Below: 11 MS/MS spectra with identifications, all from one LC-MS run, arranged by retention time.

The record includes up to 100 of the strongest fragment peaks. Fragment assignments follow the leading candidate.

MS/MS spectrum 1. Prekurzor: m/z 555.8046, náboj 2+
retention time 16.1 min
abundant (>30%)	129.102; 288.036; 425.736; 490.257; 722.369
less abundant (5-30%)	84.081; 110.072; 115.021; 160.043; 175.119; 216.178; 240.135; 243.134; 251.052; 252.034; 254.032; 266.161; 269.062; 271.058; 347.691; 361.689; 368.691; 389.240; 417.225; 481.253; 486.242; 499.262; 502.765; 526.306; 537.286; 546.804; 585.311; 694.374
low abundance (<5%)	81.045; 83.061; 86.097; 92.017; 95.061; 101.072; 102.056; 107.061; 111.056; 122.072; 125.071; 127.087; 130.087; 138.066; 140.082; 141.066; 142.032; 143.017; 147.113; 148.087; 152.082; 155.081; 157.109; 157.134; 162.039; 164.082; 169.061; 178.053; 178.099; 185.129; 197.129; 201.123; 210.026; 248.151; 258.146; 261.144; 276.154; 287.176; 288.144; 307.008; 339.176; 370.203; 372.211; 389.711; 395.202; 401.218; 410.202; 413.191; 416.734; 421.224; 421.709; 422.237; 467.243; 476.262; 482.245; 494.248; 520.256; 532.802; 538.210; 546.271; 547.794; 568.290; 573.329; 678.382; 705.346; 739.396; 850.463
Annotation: imm(K-NH3) 84.081, imm(L/I) 86.097, imm(Q) 101.072, imm(E) 102.056, imm(H) 110.072, int(KE-H2O) 240.135, y2-H2O 243.134, int(KE) 258.146, y2 261.144, int(HK) 266.161, b6++ 361.689, y3-NH3 372.211, y3 389.240, int(HKE) 395.202, b7-H2O++ 416.734, b7-NH3++ 417.225, b7++ 425.736, b8-H2O++ 481.253, b4 486.242, b8++ 490.257, parent-H2O++ 546.804, b5-NH3 568.290, b5 585.311, a6 694.374, b6-NH3 705.346, b6 722.369, b7 850.463
Sequence: RSQNVHKEL, probability 99%
Chemical formula: C46H79N17O15; Bond coverage: 5 of 8; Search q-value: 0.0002; Protein match: Carboxylic ester hydrolase (Ces2g, E9PV38); Protein positions: 552-560; Taxon: Mus musculus; Stretches of unproven order: R1-N4

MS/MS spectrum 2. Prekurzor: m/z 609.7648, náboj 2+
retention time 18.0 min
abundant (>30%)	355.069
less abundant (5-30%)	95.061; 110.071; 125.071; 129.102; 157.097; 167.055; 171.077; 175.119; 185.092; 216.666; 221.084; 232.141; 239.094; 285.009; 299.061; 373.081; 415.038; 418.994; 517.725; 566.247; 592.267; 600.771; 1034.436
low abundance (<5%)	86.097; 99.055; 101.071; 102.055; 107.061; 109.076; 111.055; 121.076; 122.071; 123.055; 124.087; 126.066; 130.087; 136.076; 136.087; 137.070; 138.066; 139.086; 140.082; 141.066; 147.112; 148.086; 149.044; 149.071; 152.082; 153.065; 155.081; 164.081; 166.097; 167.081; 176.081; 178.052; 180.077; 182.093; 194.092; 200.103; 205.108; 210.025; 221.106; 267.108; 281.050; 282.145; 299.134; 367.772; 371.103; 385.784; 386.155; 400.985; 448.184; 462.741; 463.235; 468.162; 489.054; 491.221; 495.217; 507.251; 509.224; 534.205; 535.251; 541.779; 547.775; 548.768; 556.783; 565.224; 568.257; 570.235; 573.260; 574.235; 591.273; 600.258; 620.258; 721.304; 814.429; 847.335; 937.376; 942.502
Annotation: imm(E) 102.055, a2 157.097, b2-H2O 167.081, y1 175.119, b2 185.092, y2 232.141, b3 282.145, y5 491.221, y10++ 517.725, y11++ 566.247, y6 620.258, y7 721.304, y9 937.376, y10 1034.436
Sequence: SPPSETEGSDGR, probability 99%
Chemical formula: C47H75N15O23; Bond coverage: 8 of 11; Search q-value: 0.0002; Protein match: Phosphatidylinositol 5-phosphate 4-kinase type-2 gamma (Pip4k2c, Q91XU3); Protein positions: 129-140; Taxon: Mus musculus; Stretches of unproven order: S4-E5, G8-D10

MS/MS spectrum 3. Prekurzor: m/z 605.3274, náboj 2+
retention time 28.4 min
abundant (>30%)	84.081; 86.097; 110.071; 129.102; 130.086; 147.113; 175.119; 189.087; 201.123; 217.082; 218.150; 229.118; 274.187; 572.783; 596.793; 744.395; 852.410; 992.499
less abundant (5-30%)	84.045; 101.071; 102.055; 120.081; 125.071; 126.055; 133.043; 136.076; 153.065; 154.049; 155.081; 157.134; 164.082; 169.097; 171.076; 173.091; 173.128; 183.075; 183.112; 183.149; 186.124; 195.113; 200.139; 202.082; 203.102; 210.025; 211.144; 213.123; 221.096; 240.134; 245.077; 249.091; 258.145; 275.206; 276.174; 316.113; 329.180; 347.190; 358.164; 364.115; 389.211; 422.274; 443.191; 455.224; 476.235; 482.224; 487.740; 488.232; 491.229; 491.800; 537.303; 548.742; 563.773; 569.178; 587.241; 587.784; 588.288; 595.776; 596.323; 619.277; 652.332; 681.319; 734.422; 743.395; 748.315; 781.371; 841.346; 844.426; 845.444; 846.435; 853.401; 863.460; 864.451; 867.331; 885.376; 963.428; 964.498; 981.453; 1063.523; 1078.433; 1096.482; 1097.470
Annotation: imm(E-H2O) 84.045, imm(K-NH3) 84.081, imm(L/I) 86.097, imm(E) 102.055, y1-H2O 129.102, y1-NH3 130.086, imm(Y) 136.076, y1 147.113, y2-H2O 200.139, y2-NH3 201.123, y2 218.150, y3-H2O 329.180, y3 347.190, y4 476.235, parent-H2O++ 596.323, b6 734.422, b7-H2O 845.444, b7-NH3 846.435, b7 863.460, b8 992.499, b9 1063.523
Sequence: RTIYTVEEAK, probability 90%
Chemical formula: C53H88N14O18; Bond coverage: 4 of 9; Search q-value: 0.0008; Protein match: Pyridine nucleotide-disulfide oxidoreductase domain-containing protein 1 (Pyroxd1, Q3TMV7); Protein positions: 207-216; Taxon: Mus musculus; Stretches of unproven order: R1-V6

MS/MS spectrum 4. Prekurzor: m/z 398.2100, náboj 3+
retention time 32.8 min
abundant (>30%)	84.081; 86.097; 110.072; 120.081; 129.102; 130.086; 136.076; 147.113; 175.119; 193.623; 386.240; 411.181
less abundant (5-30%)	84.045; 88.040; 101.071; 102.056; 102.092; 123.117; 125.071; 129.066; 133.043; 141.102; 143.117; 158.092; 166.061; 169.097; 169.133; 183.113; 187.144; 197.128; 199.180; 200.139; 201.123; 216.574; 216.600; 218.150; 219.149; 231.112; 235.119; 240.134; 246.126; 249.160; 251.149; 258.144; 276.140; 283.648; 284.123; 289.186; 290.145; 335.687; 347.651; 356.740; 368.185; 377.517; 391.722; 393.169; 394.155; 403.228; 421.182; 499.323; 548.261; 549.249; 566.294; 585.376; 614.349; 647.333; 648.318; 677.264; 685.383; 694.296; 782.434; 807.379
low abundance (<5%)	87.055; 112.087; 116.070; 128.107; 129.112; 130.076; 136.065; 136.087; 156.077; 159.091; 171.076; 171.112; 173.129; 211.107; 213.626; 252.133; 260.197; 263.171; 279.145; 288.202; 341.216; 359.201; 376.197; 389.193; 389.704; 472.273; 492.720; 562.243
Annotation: imm(K-NH3) 84.081, imm(L/I) 86.097, imm(D) 88.040, imm(H) 110.072, y1-H2O 129.102, y1-NH3 130.086, a1 133.043, int(PA-CO) 141.102, y1 147.113, int(PA) 169.097, y4++ 193.623, y2-H2O 200.139, y2-NH3 201.123, y2 218.150, int(HP) 235.119, int(PAA) 240.134, a2 246.126, int(IH) 251.149, int(PAD) 284.123, y3 289.186, b6++ 347.651, y4 386.240, y8++ 391.722, b3-H2O 393.169, b3 411.181, int(HPAD) 421.182, y5 499.323, y6 614.349, y7 685.383, b6 694.296, y8 782.434, b7 807.379
Sequence: C[Carbamidomethyl]IHPADIPAAK, probability 99%
Chemical formula: C52H85N15O15S; Bond coverage: 8 of 10; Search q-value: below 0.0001; Protein match: Threonine synthase-like 1 (Thnsl1, Q8BH55); Protein positions: 299-309; Taxon: Mus musculus; Stretches of unproven order: C1-H3

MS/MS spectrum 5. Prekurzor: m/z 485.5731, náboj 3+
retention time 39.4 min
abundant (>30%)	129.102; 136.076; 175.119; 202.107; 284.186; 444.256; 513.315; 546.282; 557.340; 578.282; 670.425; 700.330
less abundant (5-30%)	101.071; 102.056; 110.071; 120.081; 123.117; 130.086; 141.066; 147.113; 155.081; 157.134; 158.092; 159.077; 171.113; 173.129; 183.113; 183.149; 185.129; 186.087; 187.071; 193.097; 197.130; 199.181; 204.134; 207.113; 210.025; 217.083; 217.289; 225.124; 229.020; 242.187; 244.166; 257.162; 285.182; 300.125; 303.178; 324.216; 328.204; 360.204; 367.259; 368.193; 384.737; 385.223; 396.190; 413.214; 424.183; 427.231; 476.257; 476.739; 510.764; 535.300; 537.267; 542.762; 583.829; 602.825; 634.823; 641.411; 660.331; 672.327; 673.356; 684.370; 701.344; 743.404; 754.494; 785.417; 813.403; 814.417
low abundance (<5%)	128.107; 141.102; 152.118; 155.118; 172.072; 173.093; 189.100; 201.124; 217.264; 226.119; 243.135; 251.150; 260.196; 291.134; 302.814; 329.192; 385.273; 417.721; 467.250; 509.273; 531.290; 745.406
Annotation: imm(Q) 101.071, imm(E) 102.056, imm(Y) 136.076, y1-NH3 158.092, a2 159.077, y1 175.119, b2 187.071, y5-CH4SO++ 328.204, y5++ 360.204, y8-CH4SO++ 510.764, y8++ 542.762, y9-CH4SO++ 546.282, y9++ 578.282, y10-CH4SO++ 602.825, y10++ 634.823
Sequence: GELASYDM[Oxidation]QLRR, probability 99%
Chemical formula: C60H99N19O21S; Bond coverage: 5 of 11; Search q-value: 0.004; Protein match: Isocitrate dehydrogenase [NAD] subunit, mitochondrial (Idh3b, Q91VA7); Protein positions: 122-133; Taxon: Mus musculus; Stretches of unproven order: G1-E2, S5-D7, M8-R11

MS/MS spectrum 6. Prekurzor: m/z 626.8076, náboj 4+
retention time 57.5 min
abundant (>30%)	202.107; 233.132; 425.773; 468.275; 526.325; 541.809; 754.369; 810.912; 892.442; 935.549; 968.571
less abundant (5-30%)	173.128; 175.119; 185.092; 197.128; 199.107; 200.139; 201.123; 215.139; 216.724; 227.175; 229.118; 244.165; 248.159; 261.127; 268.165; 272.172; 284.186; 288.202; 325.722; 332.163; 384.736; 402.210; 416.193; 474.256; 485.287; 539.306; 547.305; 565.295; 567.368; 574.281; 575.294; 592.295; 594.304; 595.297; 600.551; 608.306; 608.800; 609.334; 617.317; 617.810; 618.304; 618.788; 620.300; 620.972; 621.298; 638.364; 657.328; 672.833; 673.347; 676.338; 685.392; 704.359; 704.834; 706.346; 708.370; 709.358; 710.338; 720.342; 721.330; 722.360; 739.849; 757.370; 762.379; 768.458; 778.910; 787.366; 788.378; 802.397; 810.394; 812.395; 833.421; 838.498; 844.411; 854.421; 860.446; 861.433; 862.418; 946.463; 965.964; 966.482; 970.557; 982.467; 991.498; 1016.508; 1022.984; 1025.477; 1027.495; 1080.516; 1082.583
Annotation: b2-CH4SO 197.128, y4-NH3++ 229.118, a2 233.132, y2 248.159, b2 261.127, b3-CH4SO 268.165, b3 332.163, y4 474.256, y16+++ 595.297, y13-CH4SO++ 672.833, y13++ 704.834, y6 708.370, b7 721.330, y14++ 754.369, y15-CH4SO++ 778.910, b15-NH3++ 788.378, y15-NH3++ 802.397, y15++ 810.912, y16-CH4SO++ 860.446, y16++ 892.442, y17++ 965.964, y10-CH4SO 1016.508, y18++ 1022.984, y10 1080.516
Sequence: M[Oxidation]IAGANFYIVGRDPAGM[Oxidation]PHPETK, probability 99%
Chemical formula: C110H170N30O33S2; Bond coverage: 12 of 22; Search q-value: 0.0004; Stretches of unproven order: M1-I2, G4-A5, G11-D13, P14-M17, P18-H19, P20-E21, T22-K23

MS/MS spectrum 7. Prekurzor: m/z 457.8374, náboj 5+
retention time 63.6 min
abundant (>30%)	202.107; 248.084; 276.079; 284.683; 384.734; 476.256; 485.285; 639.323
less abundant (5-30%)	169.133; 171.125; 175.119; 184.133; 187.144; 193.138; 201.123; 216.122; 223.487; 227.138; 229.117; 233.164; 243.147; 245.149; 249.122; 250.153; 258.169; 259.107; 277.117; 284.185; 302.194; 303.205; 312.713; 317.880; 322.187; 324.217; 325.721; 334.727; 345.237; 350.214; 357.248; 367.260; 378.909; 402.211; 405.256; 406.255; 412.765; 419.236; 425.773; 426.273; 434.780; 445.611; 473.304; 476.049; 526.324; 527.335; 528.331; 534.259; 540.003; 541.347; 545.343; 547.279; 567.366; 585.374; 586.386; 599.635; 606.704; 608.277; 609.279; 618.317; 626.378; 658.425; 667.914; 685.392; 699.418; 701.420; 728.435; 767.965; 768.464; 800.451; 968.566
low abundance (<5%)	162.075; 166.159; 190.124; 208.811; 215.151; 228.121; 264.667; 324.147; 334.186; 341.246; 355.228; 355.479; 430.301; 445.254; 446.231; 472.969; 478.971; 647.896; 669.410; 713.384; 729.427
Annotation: y1 175.119, a2 201.123, b2 229.117, y4 446.231, y15+++ 534.259, y5 547.279, y17+++ 599.635, y6 618.317, y13++ 639.323, b6 685.392
Sequence: VEFLPVHWHSALGGHATGVDR, probability 90%
Chemical formula: C104H153N31O28; Bond coverage: 8 of 20; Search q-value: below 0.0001; Protein match: SEC23-interacting protein (Sec23ip, Q6NZC7); Protein positions: 491-511; Taxon: Mus musculus; Stretches of unproven order: V1-E2, F3-L4, P5-V6, H7-W8, H9-H15, G18-D20

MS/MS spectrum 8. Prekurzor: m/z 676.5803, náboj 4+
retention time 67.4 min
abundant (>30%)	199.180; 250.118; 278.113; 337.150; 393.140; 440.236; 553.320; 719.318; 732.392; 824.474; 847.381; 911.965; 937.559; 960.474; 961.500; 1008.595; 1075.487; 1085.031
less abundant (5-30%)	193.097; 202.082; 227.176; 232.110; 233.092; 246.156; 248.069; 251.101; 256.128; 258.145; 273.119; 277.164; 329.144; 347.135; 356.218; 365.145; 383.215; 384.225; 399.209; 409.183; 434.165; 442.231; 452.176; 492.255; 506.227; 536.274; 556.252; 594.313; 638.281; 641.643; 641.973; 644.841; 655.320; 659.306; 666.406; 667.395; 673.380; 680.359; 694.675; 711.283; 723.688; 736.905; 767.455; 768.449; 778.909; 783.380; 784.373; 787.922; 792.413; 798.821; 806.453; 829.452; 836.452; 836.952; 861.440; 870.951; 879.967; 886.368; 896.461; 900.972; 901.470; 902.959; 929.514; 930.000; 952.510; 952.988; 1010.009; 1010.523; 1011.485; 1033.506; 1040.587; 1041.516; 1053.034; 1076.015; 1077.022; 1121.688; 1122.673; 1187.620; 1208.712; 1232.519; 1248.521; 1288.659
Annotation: int(II-CO) 199.180, int(SGG) 202.082, int(II) 227.176, int(YS-H2O) 233.092, y2 246.156, int(SC[Carbamidomethyl]) 248.069, int(YS) 251.101, b3 258.145, y5++ 277.164, int(SGGY) 365.145, y3 383.215, y7++ 384.225, y4 440.236, y5 553.320, y6 666.406, y20+++ 694.675, y21+++ 723.688, y7 767.455, y16++ 787.922, y8 824.474, y17++ 861.440, y18-CH4SO++ 879.967, y18-H2O++ 902.959, y18++ 911.965, y9 937.559, y19-NH3++ 952.988, y19++ 961.500, y10 1008.595, y20++ 1041.516, y21-CH4SO++ 1053.034, y21++ 1085.031, y11 1121.688, y12 1208.712
Sequence: AVSGGYSC[Carbamidomethyl]VTM[Oxidation]GGDHSLAIGTIIGHAR, probability 99%
Chemical formula: C113H183N35O38S2; Bond coverage: 18 of 26; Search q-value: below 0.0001; Protein match: Arginase-2, mitochondrial (Arg2, O08691); Protein positions: 106-132; Taxon: Mus musculus; Stretches of unproven order: A1-S3, G4-Y6, G12-H15, A26-R27
Probable co-eluting peptide: NYDIQYFSM[Oxidation]R/2 at m/z 676.80, with b2 278.113, b3 393.140, y3 409.183, b4 506.227, y4 556.252, y5 719.318, y6 847.381, y8 1075.487

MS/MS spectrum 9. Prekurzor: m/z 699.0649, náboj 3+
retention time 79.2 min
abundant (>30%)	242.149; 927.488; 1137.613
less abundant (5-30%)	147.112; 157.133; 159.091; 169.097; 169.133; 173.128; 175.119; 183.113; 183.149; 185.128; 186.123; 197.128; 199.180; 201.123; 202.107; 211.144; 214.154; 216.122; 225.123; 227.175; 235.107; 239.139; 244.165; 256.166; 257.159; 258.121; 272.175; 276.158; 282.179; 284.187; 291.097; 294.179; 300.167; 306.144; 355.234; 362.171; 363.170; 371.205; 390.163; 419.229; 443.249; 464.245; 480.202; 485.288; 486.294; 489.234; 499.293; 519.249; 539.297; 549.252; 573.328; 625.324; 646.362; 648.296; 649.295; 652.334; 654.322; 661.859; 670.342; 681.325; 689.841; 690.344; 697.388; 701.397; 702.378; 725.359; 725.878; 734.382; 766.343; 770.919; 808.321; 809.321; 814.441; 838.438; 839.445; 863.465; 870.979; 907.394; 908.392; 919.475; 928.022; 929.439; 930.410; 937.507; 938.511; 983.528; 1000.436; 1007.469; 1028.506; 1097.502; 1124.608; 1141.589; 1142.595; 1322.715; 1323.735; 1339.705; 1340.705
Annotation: y1 147.112, a2 214.154, b2-NH3 225.123, b2 242.149, int(AGK) 257.159, y2 276.158, int(SFA) 306.144, b3 355.234, int(LSFA) 419.229, y8++ 464.245, y4 486.294, y5 573.328, int(PLPQES) 652.334, y12++ 661.859, y13++ 697.388, y6 702.378, y14++ 770.919, y15++ 814.441, y16++ 870.979, y8 927.488, y10 1137.613, y12 1322.715
Sequence: IQILSFAGKPLPQESPIEK, probability 99%
Chemical formula: C97H159N23O28; Bond coverage: 13 of 18; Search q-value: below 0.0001; Protein match: Amine oxidase [copper-containing] 3 (Aoc3, O70423); Protein positions: 605-623; Taxon: Mus musculus; Stretches of unproven order: I1-Q2, G8-K9, P10-L11, P12-Q13, P16-I17

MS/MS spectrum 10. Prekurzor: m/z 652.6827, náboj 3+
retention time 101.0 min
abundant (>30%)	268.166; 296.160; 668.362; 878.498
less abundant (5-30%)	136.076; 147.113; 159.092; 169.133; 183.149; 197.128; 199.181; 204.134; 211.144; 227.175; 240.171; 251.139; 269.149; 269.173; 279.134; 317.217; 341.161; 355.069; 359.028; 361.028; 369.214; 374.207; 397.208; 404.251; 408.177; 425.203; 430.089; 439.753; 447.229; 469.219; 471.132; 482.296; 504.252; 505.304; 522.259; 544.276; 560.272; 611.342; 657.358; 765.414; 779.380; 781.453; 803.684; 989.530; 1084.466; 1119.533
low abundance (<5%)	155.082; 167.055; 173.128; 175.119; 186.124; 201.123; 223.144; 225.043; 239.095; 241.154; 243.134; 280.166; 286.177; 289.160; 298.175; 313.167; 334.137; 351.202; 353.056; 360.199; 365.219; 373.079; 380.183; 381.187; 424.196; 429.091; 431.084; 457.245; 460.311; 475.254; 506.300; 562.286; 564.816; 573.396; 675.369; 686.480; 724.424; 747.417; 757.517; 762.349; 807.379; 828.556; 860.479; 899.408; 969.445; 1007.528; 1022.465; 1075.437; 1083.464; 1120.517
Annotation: imm(W) 159.092, y1 175.119, a2 199.181, b2 227.175, y3 289.160, y4 360.199, y8-H2O++ 381.187, y5 447.229, y6 504.252, y11++ 560.272, y8-NH3 762.349, y8 779.380, y11 1119.533
Sequence: LLPVTALEPGWQFGSAGGR, probability 90%
Chemical formula: C90H138N24O25; Bond coverage: 8 of 18; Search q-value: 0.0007; Protein match: Myosin XVB (Myo15b, I7HPW8); Protein positions: 2458-2476; Taxon: Mus musculus; Stretches of unproven order: P3-E8, P9-W11, Q12-F13

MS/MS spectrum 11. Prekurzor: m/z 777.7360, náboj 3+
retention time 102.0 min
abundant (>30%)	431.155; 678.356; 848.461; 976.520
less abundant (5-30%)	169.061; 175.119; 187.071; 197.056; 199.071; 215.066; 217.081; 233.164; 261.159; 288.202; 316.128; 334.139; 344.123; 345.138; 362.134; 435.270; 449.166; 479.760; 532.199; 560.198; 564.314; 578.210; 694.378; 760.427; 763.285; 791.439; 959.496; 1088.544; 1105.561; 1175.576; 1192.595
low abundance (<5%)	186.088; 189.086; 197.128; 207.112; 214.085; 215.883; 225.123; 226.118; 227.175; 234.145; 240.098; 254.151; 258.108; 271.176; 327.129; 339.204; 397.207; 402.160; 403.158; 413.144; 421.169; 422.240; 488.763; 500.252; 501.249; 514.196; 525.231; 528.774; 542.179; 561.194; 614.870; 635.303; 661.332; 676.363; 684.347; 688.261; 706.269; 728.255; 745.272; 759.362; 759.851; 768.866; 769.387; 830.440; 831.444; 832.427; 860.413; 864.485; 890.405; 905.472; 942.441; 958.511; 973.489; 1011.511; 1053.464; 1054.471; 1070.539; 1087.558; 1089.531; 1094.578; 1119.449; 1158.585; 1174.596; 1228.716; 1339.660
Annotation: a2 233.164, y2 234.145, b2 261.159, y3 397.207, b6 635.303, y6-H2O 676.363, y6 694.378, b8 860.413, y8 864.485, b9 973.489, y9 1011.511, y10 1158.585
Sequence: FLSSEAPQITVFM[Oxidation]AVPTVYSK, probability 90%
Chemical formula: C108H167N23O32S; Bond coverage: 10 of 20; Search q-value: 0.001; Protein match: Malonate--CoA ligase ACSF3, mitochondrial (Acsf3, Q3URE1); Protein positions: 279-299; Taxon: Mus musculus; Stretches of unproven order: F1-L2, S3-A6, P7-Q8, T10-V11, A14-V15, P16-V18, S20-K21

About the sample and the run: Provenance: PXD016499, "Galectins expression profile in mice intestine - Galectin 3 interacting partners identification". Origin (species): Mus musculus. Sample conditions: strain: C57BL/6; material: jejunum enterocytes. The sample was digested using trypsin. The method of fragmentation was HCD.